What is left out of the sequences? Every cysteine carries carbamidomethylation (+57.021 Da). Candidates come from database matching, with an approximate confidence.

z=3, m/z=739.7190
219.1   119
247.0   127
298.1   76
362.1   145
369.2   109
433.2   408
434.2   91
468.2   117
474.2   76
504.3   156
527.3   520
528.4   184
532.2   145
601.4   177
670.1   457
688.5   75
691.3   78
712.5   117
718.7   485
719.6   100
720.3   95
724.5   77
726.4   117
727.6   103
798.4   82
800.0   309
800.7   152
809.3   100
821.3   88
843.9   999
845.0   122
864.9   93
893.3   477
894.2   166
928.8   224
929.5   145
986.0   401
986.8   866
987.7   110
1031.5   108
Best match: M[Oxidation]VDAVSFLHDVSTGSKPVVGR, 0.99
Elemental formula: C96H157N27O31S
Share of listed intensity explained: 58%
Bonds covered: 9 of 20
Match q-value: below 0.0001
Measured neutral mass: 2216.135 Da
Peak assignments:
527.3  y5
601.4  y12^2
670.1  y13^2
726.4  y14^2
800.0  y15^2
843.9  y16^2
893.3  y17^2
928.8  y18^2
986.0  y19^2
247.0  b2
362.1  b3
433.2  b4
532.2  b5
724.5  y7-18
219.1  a2
434.2  b4 iso1
528.4  y5 iso1

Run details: The specimen is from Cutibacterium granulosum DSM 20700. Protease used: trypsin. Data were collected with CID fragmentation on Orbitrap Fusion Lumos. The fragment scans are low resolution (about ±0.5 m/z).